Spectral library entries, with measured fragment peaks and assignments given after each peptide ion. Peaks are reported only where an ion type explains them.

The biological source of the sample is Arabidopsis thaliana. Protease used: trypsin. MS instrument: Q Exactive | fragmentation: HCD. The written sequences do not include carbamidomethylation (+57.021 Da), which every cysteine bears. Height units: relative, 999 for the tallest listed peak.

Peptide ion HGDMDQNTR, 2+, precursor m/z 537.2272
• 936.386/670 "y8"
• 919.361/34 "y8-NH3"
• 879.365/225 "y7"
• 764.339/239 "y6"
• 633.295/88 "y5"
• 556.183/95 "b5"
• 528.218/93 "p-H2O(2+)"
• 518.269/319 "y4"
• 501.244/54 "y4-NH3"
• 310.115/99 "b3"
• 292.102/51 "b3-H2O"
• 276.171/72 "y2"
• 244.094/237 "internal DQ"
• 216.099/57 "internal NT"
• 195.088/275 "b2"
• 175.119/113 "y1"
• 167.093/77 "a2"
• 158.093/32 "y1-NH3"
• 110.072/999 "imm H"
Conf.: very high

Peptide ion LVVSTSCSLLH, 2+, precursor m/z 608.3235
• 1003.487/223 "y9"
• 817.388/148 "y7"
• 716.341/124 "y6"
• 314.207/156 "internal SLL"
• 269.161/150 "y2"
• 213.160/846 "b2"
• 185.165/999 "a2"
• 156.077/286 "y1"
Conf.: very high

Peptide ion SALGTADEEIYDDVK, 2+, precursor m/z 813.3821
• 1354.595/249 "y12"
• 1196.538/400 "y10"
• 1125.496/580 "y9"
• 1010.463/470 "y8"
• 881.432/473 "y7"
• 752.380/567 "y6"
• 639.299/979 "y5"
• 476.239/432 "y4"
• 412.219/277 "b5-H2O"
• 394.127/337 "internal YDD"
• 374.121/301 "internal DEE"
• 361.209/432 "y3"
• 343.201/299 "y3-H2O"
• 272.159/440 "b3"
• 254.151/406 "b3-H2O"
• 246.181/818 "y2"
• 243.134/440 "internal EI"
• 230.114/895 "internal GTA"
• 215.140/454 "internal EI-CO"
• 185.129/386 "internal AL"
• 171.114/387 "internal LG"
• 159.077/999 "b2"
• 157.134/413 "internal AL-CO"
• 147.113/578 "y1"
• 136.076/467 "imm Y"
• 131.082/698 "a2"
• 130.087/276 "y1-NH3"
• 129.103/398 "y1-H2O"
Conf.: very high